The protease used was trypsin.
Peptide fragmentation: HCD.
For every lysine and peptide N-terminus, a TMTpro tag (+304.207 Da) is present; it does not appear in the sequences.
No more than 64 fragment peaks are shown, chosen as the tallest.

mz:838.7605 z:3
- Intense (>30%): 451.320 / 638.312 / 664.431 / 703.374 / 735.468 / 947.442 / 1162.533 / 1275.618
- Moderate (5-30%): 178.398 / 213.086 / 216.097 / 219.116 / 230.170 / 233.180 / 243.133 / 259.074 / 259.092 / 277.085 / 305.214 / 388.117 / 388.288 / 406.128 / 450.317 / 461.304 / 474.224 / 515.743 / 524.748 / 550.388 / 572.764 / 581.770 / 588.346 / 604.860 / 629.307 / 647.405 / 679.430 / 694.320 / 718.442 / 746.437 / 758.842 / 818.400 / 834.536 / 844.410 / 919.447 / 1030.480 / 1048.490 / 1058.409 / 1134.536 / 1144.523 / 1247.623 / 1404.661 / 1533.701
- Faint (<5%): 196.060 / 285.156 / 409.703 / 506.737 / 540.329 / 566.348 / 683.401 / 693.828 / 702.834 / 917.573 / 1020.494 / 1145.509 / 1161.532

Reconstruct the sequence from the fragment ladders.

With a charge of 3+, the precursor at m/z 838.7605 amounts to 2513.260 Da as a neutral molecule.

For the y series, read from the C-terminus and start from water plus a proton (19.018):
y1 451.320: +432.302 = K(+304.21)
y2 550.388: +99.068 = V
y3 664.431: +114.043 = N
y4 735.468: +71.037 = A
y5 834.536: +99.068 = V
Between the last y ion and the whole peptide (MH+): 1679.73 = a stretch of undetermined residues

For the b series, read from the N-terminus and start from a proton (1.007):
b2 588.346: +587.339 = a gap, perhaps P + W, after taking off the terminal +304.21
b3 703.374: +115.028 = D
b4 818.400: +115.026 = D
b5 947.442: +129.042 = E
b6 1048.490: +101.048 = T
b7 1162.533: +114.043 = N
b8 1275.618: +113.085 = L/I
b9 1404.661: +129.043 = E
b10 1533.701: +129.040 = E

Between the cleavages of b 1533.701 and y 834.536, by the precursor mass: 147.04 = M(+15.99)

Sequence with mass gaps: <587.339>DDETNLEEM(ox)VANVK. Read L as L or I.

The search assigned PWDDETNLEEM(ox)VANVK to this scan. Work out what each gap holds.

(tmtpro)-PW accounts for the 587.339 gap (calc. 587.339).
Calculated mass 2513.261 Da; observed 2513.260 Da.

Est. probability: 0.99
Assignments:
216.097 → TN internal
243.133 → LE internal
259.074 → EM(ox)-H2O internal
259.092 → EE internal
277.085 → EM(ox) internal
285.156 → VAN internal
305.214 → intact tag
388.117 → EEM(ox)-H2O internal
406.128 → EEM(ox) internal
451.320 → y1
550.388 → y2
588.346 → b2
647.405 → y3-NH3
664.431 → y3
703.374 → b3
718.442 → y4-NH3
735.468 → y4
818.400 → b4
834.536 → y5
917.573 → y6-CH4SO
919.447 → a5
947.442 → b5
1020.494 → a6
1030.480 → b6-H2O
1048.490 → b6
1134.536 → a7
1144.523 → b7-H2O
1145.509 → b7-NH3
1162.533 → b7
1247.623 → a8
1275.618 → b8
1404.661 → b9
1533.701 → b10